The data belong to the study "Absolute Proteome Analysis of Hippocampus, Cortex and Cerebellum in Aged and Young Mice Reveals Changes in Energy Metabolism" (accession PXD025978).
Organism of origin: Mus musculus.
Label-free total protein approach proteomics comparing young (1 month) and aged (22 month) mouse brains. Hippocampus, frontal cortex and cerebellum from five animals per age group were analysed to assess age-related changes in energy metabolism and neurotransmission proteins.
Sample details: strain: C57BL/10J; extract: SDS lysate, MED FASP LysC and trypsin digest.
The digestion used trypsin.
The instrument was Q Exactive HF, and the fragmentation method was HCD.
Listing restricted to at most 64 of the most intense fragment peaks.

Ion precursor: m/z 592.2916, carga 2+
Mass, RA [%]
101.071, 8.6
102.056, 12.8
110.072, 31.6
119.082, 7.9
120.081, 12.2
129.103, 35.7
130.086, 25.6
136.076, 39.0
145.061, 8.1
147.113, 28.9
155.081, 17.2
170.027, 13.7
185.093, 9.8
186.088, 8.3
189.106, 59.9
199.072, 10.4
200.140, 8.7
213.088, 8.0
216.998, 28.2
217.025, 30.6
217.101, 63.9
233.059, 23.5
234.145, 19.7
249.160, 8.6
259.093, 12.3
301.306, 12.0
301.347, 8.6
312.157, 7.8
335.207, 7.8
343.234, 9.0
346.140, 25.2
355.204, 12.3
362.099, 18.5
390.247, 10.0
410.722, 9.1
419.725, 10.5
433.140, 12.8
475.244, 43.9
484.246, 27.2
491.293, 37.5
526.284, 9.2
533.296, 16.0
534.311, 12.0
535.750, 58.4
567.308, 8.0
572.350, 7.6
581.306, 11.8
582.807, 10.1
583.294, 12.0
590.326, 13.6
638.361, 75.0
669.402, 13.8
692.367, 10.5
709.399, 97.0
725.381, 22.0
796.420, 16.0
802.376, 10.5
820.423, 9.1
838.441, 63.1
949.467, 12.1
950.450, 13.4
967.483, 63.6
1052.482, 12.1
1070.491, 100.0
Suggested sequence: ICEEAFTRSK
Certainty: 0.99
PTMs: none; Calculated mass: 1182.5703 Da; Error: -1.4 ppm; Share of listed intensity explained: 69%; Protein: 2-oxoglutarate dehydrogenase complex component E1 (Ogdh, Q60597); Location: 565-574; Protein's organism: Mus musculus; Order not fixed by the main ion series: none
Ions assigned:
1070.491	y9
709.399	y6
638.361	y5
217.101	b2
967.483	y8
838.441	y7
189.106	a2
535.750	y9(2+)
475.244	y8-H2O(2+)
491.293	y4
129.103	y1-H2O
147.113	y1
484.246	y8(2+)
130.086	y1-NH3
346.140	b3
233.059	int CE
234.145	y2
362.099	int CEE
102.056	imm E
433.140	int CEEA
259.093	int EE
355.204	y6(2+)
120.081	imm F
949.467	y8-H2O
1052.482	y9-H2O
692.367	y6-NH3
419.725	y7(2+)
390.247	y3
410.722	y7-H2O(2+)
820.423	y7-H2O